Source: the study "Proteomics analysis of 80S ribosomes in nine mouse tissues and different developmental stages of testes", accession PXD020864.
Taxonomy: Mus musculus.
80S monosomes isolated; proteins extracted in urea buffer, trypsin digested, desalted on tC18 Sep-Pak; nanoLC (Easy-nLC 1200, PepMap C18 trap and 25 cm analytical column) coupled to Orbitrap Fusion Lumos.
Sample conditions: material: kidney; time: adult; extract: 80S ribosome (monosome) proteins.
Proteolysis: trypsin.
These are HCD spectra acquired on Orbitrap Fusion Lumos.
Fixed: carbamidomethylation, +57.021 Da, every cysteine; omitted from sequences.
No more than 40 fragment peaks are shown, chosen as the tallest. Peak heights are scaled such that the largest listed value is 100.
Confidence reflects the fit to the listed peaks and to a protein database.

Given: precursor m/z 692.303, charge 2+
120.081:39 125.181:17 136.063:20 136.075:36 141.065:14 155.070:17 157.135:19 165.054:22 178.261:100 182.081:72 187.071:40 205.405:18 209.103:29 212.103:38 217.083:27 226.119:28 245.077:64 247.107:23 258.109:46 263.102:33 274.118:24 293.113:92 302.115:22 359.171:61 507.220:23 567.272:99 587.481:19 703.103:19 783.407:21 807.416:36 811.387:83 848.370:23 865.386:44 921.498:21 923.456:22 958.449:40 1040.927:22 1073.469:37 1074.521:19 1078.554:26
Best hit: AHPNFPFFDEY [firm, 99%]
Calculated mass: 1382.5932 Da | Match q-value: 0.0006 | Taxon: Mus musculus | Precursor neutral mass: 1382.591 Da
Peak labels: imm F at 120.081, imm Y at 136.075, y1 at 182.081, b2 at 209.103, y2-H2O at 293.113, internal PNF at 359.171, internal PFFD at 507.220, b5 at 567.272, b7 at 811.387, b8 at 958.449, b9 at 1073.469